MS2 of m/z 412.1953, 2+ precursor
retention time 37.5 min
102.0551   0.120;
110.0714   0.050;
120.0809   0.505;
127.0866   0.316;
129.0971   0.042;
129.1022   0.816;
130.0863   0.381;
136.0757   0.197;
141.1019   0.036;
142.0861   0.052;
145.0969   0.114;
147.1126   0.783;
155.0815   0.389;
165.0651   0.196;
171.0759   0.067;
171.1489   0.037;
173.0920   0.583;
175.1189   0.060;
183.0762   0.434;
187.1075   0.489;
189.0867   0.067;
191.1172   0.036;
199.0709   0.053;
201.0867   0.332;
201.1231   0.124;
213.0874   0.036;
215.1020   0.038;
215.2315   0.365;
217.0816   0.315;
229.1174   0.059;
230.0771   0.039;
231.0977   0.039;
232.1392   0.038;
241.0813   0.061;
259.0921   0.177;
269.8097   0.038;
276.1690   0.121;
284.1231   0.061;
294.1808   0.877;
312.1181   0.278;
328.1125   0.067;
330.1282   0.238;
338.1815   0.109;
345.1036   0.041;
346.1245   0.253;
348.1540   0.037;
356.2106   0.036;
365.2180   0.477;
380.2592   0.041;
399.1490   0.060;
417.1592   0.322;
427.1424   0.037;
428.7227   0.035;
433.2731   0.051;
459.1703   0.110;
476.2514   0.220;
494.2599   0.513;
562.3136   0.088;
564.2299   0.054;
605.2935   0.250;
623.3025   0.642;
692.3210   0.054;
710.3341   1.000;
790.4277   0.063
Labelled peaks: 147.1126 [y1+], 294.1808 [y2+], 365.2180 [y3+], 494.2599 [y4+], 623.3025 [y5+], 710.3341 [y6+], 201.0867 [b2+], 330.1282 [b3+], 459.1703 [b4+], 129.1022 [y1-H2O+], 130.0863 [y1-NH3+], 276.1690 [y2-H2O+], 476.2514 [y4-H2O+], 605.2935 [y5-H2O+], 692.3210 [y6-H2O+], 183.0762 [b2-H2O+], 312.1181 [b3-H2O+], 173.0920 [a2+], 189.0867 [SE-CO internal], 199.0709 [SE-H2O internal], 217.0816 [SE internal], 231.0977 [EE-CO internal], 241.0813 [EE-H2O internal], 259.0921 [EE internal], 328.1125 [SEE-H2O internal], 346.1245 [SEE internal], 348.1540 [EAF internal], 417.1592 [SEEA internal], 102.0551 [Imm-E], 120.0809 [Imm-F]
Peptide: (+42.01)-ASEEAFK - 90%
PTMs: acetylation on the N-terminus; Chemical formula: C36H54N8O14; Calculated mass: 822.3759 Da; Error: +0.1 ppm; Intensity explained: 74%; Protein match: Quinone-reactive Ni/Fe-hydrogenase large chain (NAMH_0575, B9L8N3); Residues: 131-137; Precursor neutral mass: 822.376 Da

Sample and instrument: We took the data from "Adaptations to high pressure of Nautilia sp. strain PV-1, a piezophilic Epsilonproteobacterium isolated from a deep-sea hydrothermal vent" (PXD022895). Sample source (organism): Nautilia sp. PV-1. Experimental condition: strain: PV-1; material: cells; genome: NZ_CP026530. The proteins underwent trypsin digestion. Mass spectrometer: Q Exactive HF.